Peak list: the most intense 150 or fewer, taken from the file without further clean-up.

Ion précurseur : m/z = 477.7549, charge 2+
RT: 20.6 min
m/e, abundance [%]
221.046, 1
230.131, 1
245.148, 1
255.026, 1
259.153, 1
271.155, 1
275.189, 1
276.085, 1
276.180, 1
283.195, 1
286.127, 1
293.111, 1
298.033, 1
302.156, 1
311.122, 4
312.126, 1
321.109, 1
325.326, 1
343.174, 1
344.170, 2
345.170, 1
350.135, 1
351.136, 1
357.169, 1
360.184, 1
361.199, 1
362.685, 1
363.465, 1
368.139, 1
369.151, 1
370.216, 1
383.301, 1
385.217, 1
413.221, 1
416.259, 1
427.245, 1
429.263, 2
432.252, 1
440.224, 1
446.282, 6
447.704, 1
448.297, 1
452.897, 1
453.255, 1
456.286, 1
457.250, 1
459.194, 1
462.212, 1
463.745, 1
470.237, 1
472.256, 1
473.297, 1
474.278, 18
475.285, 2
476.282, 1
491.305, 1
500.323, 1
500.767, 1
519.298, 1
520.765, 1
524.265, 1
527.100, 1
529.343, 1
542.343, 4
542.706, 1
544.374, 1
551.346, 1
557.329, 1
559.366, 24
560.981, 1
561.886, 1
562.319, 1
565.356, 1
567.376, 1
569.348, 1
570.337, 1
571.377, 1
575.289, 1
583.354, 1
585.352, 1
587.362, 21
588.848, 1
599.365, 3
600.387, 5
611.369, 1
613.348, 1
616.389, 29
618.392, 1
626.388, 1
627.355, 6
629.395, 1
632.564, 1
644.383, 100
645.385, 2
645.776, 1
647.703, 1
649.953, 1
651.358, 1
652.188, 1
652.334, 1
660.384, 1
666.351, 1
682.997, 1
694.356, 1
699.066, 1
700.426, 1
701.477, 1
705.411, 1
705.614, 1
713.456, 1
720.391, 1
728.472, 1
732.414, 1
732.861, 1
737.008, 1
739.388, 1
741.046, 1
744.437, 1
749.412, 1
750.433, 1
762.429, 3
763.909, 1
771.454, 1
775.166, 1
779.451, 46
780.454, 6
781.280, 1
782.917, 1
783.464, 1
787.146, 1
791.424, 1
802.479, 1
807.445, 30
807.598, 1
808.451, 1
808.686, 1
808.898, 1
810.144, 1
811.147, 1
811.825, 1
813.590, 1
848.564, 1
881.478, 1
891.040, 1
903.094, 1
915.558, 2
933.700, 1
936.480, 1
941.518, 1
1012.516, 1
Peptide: RFGLLGYE, probability 0.99
Formula: C45H67N11O12
Mass error: -1.9 ppm
Bond coverage: 5 of 7
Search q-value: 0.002
Observed mass: 953.495 Da
Specificity: one end was not made by the enzyme
Residues the ladder does not order: R1-G3
Peaks accounted for: a(2) = 276.180, y(2)-H2O = 293.111, y(2) = 311.122, y(2) isotope = 312.126, b(3)-NH3 = 344.170, b(3)-NH3 isotope = 345.170, y(3)-H2O = 350.135, b(3) = 361.199, y(3) = 368.139, a(4) = 446.282, b(4)-NH3 = 457.250, b(4) = 474.278, b(4) isotope = 475.285, a(5) = 559.366, b(5)-H2O = 569.348, b(5)-NH3 = 570.337, b(5) = 587.362, a(6) = 616.389, b(6)-NH3 = 627.355, b(6) = 644.383, b(6) isotope = 645.385, a(7) = 779.451, a(7) isotope = 780.454, b(7) = 807.445, b(7) isotope = 808.451

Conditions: The digest was prepared with trypsin. MS used: timsTOF Pro.